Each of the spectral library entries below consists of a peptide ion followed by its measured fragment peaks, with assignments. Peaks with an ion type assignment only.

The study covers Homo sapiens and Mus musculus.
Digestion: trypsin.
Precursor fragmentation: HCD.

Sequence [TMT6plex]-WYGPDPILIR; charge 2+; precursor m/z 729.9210
112.0868 1 Imm-R-NH3
136.0756 3 Imm-Y
158.0918 2 y1-NH3
175.1181 23 y1
230.1692 64 intact tag
270.1078 2 internal GPD
271.1757 6 y2-NH3
288.2027 3 y2
324.2275 9 internal PIL
384.2595 3 y3-NH3
388.2532 12 a1
401.2832 2 y3
416.2478 25 b1
437.3094 2 internal PILI
551.3136 3 a2
579.3115 9 b2
594.4017 4 y5-NH3
611.4220 100 y5
636.3317 8 b3
848.4110 36 b5
880.5244 3 y8
1043.5872 5 y9
1058.5409 3 b7
How sure: confident

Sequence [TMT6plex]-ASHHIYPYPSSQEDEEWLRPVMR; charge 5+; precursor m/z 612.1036
110.0706 21 Imm-H
136.0751 18 Imm-Y
175.1185 26 y1
230.1683 12 intact tag
233.1277 19 internal YP-CO
245.0771 8 internal ED
261.1237 13 internal YP
331.6818 81 b4^2
388.2242 61 b5^2
469.7556 100 b6^2
479.2748 8 y7^2
502.2792 25 y4
518.2784 15 b7^2
525.2978 34 b3
543.7983 15 y8^2
599.3110 10 y9-H2O^2
599.8127 54 b8^2
608.3184 21 y9^2
641.3579 12 y5-NH3
662.3567 19 b4
665.8281 28 y10^2
721.3461 9 y11-H2O^2
730.3522 47 y11^2
754.4324 11 y6-NH3
775.4454 18 b5
785.8671 28 y12-NH3^2
794.3805 18 y12^2
837.8976 25 y13^2
881.4173 10 y14^2
881.9135 15 y14^2+i
929.9448 12 y15^2
938.4971 14 b6
How sure: confident